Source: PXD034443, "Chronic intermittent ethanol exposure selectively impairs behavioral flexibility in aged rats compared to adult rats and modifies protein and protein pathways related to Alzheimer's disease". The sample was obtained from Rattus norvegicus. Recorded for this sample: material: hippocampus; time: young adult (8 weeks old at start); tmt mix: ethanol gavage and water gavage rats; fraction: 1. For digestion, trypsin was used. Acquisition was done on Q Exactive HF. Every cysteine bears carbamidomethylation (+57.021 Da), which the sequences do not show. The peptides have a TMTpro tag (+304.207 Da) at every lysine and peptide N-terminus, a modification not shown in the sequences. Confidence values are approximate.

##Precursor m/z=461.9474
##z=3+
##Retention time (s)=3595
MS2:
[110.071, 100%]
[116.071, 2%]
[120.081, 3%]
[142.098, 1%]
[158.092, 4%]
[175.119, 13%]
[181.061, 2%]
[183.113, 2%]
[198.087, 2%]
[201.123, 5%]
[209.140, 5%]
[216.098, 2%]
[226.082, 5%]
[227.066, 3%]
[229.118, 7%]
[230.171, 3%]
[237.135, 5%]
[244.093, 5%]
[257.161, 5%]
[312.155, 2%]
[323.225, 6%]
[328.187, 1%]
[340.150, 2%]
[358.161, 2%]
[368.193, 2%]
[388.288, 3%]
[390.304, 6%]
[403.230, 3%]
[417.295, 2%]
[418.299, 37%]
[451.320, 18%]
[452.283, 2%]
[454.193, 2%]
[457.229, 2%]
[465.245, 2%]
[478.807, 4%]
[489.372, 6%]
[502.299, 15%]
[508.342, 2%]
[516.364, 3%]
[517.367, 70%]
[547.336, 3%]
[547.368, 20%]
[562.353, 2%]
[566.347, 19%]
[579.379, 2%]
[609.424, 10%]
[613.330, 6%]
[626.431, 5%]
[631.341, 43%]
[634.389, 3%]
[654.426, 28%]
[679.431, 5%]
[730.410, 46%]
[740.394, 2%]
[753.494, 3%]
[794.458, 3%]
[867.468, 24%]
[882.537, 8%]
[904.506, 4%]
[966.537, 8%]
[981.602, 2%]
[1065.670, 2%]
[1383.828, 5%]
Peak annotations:
mz,ion
175.119,y1 +R
403.230,y3 +EV
502.299,y4 +V
631.341,y5 +E
730.410,y6 +V
867.468,y7 +H
966.537,y8 +V
418.299,b1 +L
517.367,b2 +V
654.426,b3 +H
753.494,b4 +V
882.537,b5 +E
981.602,b6 +V
158.092,y1-NH3
257.161,y2-NH3
613.330,y5-H2O
390.304,a1
489.372,a2
626.431,a3
1383.828,precursor
201.123,VE-CO internal
209.140,VH-CO internal
229.118,VE internal
237.135,VH internal
328.187,VEV internal
340.150,EVE-H2O internal
358.161,EVE internal
457.229,VEVE internal
465.245,VHVE internal
110.071,immonium H
Plausible peptides: {"LVHVEVEVR": "99%"}
Mods: only the fixed ones | Intensity explained: 76% | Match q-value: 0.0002 | Protein: Protocadherin-8 (Pcdh8, D3ZE55) | Taxon: Rattus norvegicus | Observed mass: 1382.820 Da | Order taken from the database: E7-V8